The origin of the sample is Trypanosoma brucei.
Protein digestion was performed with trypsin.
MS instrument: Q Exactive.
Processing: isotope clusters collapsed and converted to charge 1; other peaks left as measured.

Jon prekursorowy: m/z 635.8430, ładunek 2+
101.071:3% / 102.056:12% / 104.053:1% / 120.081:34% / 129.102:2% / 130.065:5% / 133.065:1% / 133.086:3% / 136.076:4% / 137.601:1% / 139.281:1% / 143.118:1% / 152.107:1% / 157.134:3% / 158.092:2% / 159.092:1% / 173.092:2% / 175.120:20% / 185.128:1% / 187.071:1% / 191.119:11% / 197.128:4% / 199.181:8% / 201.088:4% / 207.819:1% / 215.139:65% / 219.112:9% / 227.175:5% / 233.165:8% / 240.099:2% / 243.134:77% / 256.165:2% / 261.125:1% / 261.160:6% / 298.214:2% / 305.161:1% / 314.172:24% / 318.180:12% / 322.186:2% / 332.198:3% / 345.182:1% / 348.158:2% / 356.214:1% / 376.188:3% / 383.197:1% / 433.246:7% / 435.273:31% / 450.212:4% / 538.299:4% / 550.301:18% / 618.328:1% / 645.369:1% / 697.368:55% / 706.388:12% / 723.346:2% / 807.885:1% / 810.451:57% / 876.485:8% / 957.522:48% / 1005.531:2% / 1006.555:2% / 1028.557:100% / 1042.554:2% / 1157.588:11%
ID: LEAFLFDLFR (confident)
Chemical formula: C63H91N13O15 | Explained intensity: 84% | Cleavages seen: 9 of 9 | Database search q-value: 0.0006 | Protein: UDP-N-acetylglucosamine diphosphorylase (Tb11.02.0120, Q386Q8) | Order not shown by the fragments: none
Explained peaks: y1 +R at 175.120 | y2 +F at 322.186 | y3 +L at 435.273 | y4 +D at 550.301 | y5 +F at 697.368 | y6 +L at 810.451 | y7 +F at 957.522 | y8 +A at 1028.557 | y9 +E at 1157.588 | b2 +LE at 243.134 | b3 +A at 314.172 | y1-NH3 at 158.092 | y2-NH3 at 305.161 | a2 at 215.139 | internal EA-CO at 173.092 | internal AF-CO at 191.119 | internal EA at 201.088 | internal AF at 219.112 | internal FL-CO at 233.165 | internal FL at 261.160 | internal AFL at 332.198 | internal EAF at 348.158 | internal LFD at 376.188 | imm. E at 102.056 | imm. F at 120.081